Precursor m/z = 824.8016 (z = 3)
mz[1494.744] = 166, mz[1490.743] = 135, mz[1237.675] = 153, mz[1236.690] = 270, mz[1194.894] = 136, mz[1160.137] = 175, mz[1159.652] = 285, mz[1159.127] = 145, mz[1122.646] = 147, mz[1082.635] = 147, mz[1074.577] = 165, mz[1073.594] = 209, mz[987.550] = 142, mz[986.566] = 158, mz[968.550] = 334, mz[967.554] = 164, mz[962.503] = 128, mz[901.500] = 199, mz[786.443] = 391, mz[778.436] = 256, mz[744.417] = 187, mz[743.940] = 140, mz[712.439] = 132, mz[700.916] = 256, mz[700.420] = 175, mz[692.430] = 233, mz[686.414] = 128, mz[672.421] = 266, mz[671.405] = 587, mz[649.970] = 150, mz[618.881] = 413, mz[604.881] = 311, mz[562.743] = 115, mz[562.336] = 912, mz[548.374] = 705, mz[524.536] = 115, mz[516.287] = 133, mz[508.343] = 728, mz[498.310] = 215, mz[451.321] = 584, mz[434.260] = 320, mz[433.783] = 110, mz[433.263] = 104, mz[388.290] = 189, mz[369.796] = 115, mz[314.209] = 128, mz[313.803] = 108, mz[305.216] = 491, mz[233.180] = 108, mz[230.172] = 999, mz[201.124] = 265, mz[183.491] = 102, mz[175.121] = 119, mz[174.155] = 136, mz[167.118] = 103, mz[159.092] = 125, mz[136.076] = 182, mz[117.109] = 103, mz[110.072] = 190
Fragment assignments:
immonium Y 136.08
int(SL) 201.12
cleaved tag 305.22
b2++ 433.78
b1 434.26
y1 451.32
b3++ 498.31
y2 508.34
b4++ 562.34
b5++ 618.88
y3 671.41
b6++ 700.42
b6++ isotope 700.92
b7++ 743.94
b8-H2O++ 778.44
y4 786.44
b10++ 901.50
y6-H2O 968.55
y6 986.57
y7 1073.59
Candidate sequences:
1) [TMTpro]-EK[TMTpro]EQIYSSLDYGK[TMTpro] 0.99
PTMs: a TMTpro tag on the N-terminus, a TMTpro tag on K2 and a TMTpro tag on K13
Monoisotopic mass: 2471.3729 Da
Explained intensity: 48%
Cleavages seen: 11 of 12
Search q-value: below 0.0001
From protein: Spectrin beta chain, erythrocytic (Sptb, P15508)
Protein's organism: Mus musculus
Precursor neutral mass: 2471.383 Da

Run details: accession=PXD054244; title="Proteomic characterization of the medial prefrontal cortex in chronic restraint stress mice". Species sampled: Mus musculus. Medial prefrontal cortex lysed in SDS buffer with protease inhibitors, reduced with DTT, alkylated with iodoacetamide, acetone precipitated, digested, TMT labelled; LC-MS/MS on Orbitrap Fusion Lumos. The sample: material: medial prefrontal cortex. The proteins were cleaved with trypsin. Measurements were performed with Orbitrap Fusion Lumos as the instrument.